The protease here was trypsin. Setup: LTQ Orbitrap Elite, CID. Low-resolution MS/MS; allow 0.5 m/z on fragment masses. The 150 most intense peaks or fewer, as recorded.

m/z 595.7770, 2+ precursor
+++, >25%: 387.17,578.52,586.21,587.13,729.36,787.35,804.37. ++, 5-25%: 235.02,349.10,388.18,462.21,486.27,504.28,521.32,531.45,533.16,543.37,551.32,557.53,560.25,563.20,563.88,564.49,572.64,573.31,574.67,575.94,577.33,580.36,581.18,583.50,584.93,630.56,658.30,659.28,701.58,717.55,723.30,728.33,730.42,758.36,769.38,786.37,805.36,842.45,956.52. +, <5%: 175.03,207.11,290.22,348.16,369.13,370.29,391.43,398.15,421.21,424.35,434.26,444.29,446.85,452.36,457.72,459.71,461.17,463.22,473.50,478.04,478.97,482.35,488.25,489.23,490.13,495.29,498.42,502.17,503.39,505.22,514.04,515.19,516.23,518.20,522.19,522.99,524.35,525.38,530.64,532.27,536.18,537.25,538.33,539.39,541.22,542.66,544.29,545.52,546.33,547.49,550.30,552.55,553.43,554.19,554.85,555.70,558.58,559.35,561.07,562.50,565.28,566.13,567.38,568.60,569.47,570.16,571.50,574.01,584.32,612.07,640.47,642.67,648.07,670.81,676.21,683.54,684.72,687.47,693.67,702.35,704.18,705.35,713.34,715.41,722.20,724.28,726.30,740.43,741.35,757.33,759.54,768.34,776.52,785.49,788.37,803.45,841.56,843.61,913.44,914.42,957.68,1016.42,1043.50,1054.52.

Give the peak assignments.
175.03,y1 +R
290.22,y2 +D
387.17,y3 +P
486.27,y4 +V
543.37,y5 +G
658.30,y6 +S(fo)
729.36,y7 +A
842.45,y8 +L
956.52,y9 +N
1043.50,y10 +S
235.02,b2 +M(ox)S
349.10,b3 +N
462.21,b4 +L
533.16,b5 +A
804.37,b8 +S(fo)GV
1016.42,b10 +PD
444.29,b4-18
515.19,b5-18
516.23,b5-17
786.37,b8-18
787.35,b8-17
207.11,a2
434.26,a4
388.18,y3 13C
463.22,b4 13C
544.29,y5 13C
659.28,y6 13C
730.42,y7 13C
788.37,b8-17 13C
805.36,b8 13C
843.61,y8 13C
957.68,y9 13C

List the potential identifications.
M(ox)SNLAS(fo)GVPDR
Certainty: probable

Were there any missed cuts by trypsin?
The peptide contains none.

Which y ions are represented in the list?
y1, y2, y3, y4, y5, y6, y7, y8, y9 and y10.

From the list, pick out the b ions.
b2, b3, b4, b5, b8 and b10.